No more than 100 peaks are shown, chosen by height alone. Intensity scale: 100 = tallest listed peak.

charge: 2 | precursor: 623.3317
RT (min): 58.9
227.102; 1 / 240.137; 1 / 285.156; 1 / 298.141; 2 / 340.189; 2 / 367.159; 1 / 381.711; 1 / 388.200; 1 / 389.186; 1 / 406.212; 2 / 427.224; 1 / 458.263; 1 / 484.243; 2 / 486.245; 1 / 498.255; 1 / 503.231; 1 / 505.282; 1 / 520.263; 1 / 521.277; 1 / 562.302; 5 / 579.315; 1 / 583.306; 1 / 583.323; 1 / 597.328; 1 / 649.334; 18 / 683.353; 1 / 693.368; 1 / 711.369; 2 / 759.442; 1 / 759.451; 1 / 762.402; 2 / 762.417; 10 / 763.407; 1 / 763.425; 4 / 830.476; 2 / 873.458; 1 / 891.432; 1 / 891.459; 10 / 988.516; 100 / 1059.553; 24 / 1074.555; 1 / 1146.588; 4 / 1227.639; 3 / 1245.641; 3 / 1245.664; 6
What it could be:
#1 VSAPELSGVQMK (confidence 99%)
Mods: none | Chemical formula: C53H92N14O18S | Theoretical neutral mass: 1244.6435 Da | Precursor mass error: +4.3 ppm | Bond coverage: 9 of 11 | Protein: Capsid and scaffold protein (A0A6M4B771) | Cleavage: one end was not made by the enzyme
What each peak is: 227.102: internal PE, 240.137: b3-H2O, 285.156: internal GVQ, 298.141: internal APE, 340.189: internal PEL, 381.711: y7 2+, 388.200: y3-H2O, 389.186: y3-NH3, 406.212: y3, 484.243: b5, 486.245: y9-NH3 2+, 505.282: y4, 521.277: y10-H2O 2+, 562.302: y5, 579.315: b6-H2O, 583.306: internal PELSGV, 597.328: b6, 649.334: y6, 762.417: y7, 763.425: y7 isotope, 873.458: y8-H2O, 891.459: y8, 988.516: y9, 1059.553: y10, 1146.588: y11

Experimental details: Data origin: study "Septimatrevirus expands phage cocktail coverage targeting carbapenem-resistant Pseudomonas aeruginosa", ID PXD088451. Peptides were produced with trypsin as the protease. Data were collected on timsTOF HT.